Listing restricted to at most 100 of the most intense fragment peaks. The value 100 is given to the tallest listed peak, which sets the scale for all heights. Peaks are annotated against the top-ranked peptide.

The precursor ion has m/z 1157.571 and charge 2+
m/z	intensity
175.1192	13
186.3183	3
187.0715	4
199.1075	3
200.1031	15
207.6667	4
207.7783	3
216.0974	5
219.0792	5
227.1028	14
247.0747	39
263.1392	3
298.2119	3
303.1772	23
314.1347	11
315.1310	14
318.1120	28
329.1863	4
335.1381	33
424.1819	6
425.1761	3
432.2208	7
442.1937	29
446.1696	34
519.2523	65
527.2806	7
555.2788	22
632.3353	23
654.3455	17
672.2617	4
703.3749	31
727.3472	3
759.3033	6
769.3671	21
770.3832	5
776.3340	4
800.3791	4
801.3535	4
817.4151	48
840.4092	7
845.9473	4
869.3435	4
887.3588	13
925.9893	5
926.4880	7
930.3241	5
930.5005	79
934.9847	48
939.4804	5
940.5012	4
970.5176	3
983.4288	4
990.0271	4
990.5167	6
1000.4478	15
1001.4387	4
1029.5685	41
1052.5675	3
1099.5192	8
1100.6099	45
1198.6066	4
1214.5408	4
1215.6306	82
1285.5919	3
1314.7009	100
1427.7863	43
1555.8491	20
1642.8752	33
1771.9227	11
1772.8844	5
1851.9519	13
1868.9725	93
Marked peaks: y1 +R = 175.1192; y2 +Q = 303.1772; y3 +E = 432.2208; y4 +S = 519.2523; y5 +I = 632.3353; y6 +A = 703.3749; y7 +N = 817.4151; y8 +L = 930.5005; y9 +V = 1029.5685; y10 +A = 1100.6099; y11 +D = 1215.6306; y12 +V = 1314.7009; y13 +I = 1427.7863; y14 +Q = 1555.8491; y15 +S = 1642.8752; y16 +E = 1771.9227; y17 +P = 1868.9725; y17^2 = 934.9847; b2 +MD = 247.0747; b3 +A = 318.1120; b4 +Q = 446.1696; b6 +PE = 672.2617; b7 +S = 759.3033; b8 +Q = 887.3588; b9 +I = 1000.4478; b10 +V = 1099.5192; b11 +D = 1214.5408; y11-NH3 = 1198.6066; y17-NH3 = 1851.9519; y17-H2O^2 = 925.9893; y17-NH3^2 = 926.4880; y18-NH3^2 = 990.5167; b8-H2O = 869.3435; a2 = 219.0792; internal DA = 187.0715; internal PE-CO = 199.1075; internal AQ = 200.1031; internal SQ = 216.0974; internal PE = 227.1028; internal PES = 314.1347; internal DAQ = 315.1310; internal QPES = 442.1937; internal PESQI = 555.2788; internal PESQIV = 654.3455
Suggested sequence: MDAQPESQIVDAVLNAISEQR
Estimated probability: 99%
Theoretical neutral mass: 2313.1271 Da; Bond coverage: 19 of 20; Measured neutral mass: 2313.127 Da; Order not shown by the fragments: M1-D2

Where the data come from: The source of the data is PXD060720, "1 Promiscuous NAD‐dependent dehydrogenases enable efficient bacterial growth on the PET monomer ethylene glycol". Species: Paracoccus denitrificans SD1. The proteins were cleaved with trypsin. The peptide ions were fragmented by HCD; the mass spectrometer was Orbitrap Exploris 480.